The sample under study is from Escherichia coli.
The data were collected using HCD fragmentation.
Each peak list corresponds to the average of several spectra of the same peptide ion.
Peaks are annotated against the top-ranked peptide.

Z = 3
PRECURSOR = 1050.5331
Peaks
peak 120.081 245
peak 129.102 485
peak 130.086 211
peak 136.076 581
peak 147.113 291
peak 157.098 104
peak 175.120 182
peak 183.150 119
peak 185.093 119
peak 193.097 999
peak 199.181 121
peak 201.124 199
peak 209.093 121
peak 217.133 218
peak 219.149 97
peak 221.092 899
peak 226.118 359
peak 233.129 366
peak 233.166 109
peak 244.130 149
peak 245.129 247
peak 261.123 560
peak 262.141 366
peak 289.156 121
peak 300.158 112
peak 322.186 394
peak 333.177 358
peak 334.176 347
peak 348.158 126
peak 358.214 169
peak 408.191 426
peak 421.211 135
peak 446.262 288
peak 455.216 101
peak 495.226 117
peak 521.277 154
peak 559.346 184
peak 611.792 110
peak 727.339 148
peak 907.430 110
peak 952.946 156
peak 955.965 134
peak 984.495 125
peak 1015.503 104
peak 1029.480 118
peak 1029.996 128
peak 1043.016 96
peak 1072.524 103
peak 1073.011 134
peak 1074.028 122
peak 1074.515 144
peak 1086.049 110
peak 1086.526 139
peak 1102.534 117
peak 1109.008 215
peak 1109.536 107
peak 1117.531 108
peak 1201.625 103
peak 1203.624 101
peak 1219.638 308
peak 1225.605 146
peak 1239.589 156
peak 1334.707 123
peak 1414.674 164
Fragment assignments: {"F immonium": 120.081, "y1-H2O+": 129.102, "y1-NH3+": 130.086, "Y immonium": 136.076, "y1+": 147.113, "SP-CO internal": 157.098, "SP internal": 185.093, "a2+": 193.097, "LS internal": 201.124, "PF-CO internal": 217.133, "b2+": 221.092, "PY-CO internal": 233.129, "y2-H2O+": 244.130, "PF internal": 245.129, "PY internal": 261.123, "y2+": 262.141, "LAD internal": 300.158, "y3+": 333.177, "b3+": 334.176, "SPY internal": 348.158, "PFI internal": 358.214, "PYF internal": 408.191, "b4+": 421.211, "y4+": 446.262, "SPYF internal": 495.226, "PYFI internal": 521.277, "y5+": 559.346, "b17++": 952.946, "b20-NH3++": 1109.008, "b20++": 1117.531, "b22++": 1239.589}
Suggested sequence: GYLSPYFINKPETGAVELESPFILLADK with a potassium ion in place of a proton (+37.956 Da) (unlocalised)
Assignment confidence: fairly confident, 90%
Protein: Chaperonin GroEL (groEL, P0A6F5)
Position in protein: 198-225
Taxon: Escherichia coli